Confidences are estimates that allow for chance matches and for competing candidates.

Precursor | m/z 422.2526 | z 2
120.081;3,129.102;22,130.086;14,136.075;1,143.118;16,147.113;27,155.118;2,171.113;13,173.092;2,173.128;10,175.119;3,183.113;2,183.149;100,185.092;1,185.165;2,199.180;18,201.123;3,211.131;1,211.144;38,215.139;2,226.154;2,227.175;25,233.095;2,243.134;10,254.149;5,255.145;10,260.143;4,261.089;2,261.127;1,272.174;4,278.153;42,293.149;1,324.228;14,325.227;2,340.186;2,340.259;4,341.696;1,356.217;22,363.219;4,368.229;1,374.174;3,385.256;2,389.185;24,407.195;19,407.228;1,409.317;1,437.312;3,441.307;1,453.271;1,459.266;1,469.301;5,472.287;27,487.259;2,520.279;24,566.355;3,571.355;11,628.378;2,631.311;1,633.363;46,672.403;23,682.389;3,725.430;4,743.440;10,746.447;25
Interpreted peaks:
y1-H2O 129.102
y1-NH3 130.086
y1 147.113
a2 183.149
internal II-CO 199.180
b2 211.144
internal IE-CO 215.139
internal II 227.175
internal EM-CO 233.095
internal IE 243.134
y2-H2O 260.143
internal EM 261.089
y2-NH3 261.127
y2 278.153
b3 324.228
internal III 340.259
internal IIE 356.217
internal IEM 374.174
y3-H2O 389.185
y3 407.195
a4 409.317
b4 437.312
internal IIIE 469.301
internal IIEM 487.259
y4 520.279
b5 566.355
y5 633.363
y6 746.447
Suggested sequence: PIIIEMK
Match confidence: 0.99
Other candidates: none
Formula: C39H70N8O10S
Theoretical neutral mass: 842.4936 Da
Precursor error: -3.5 ppm
Protein: dynamin GTPase (AXG93_1838s1110, A0A176WGT2)
Position in protein: 72-78
Specificity: one end was not made by the enzyme

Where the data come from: Sampled organism(s): Marchantia polymorpha. The enzyme used for digestion was trypsin. Acquired on Orbitrap Exploris 480 with HCD.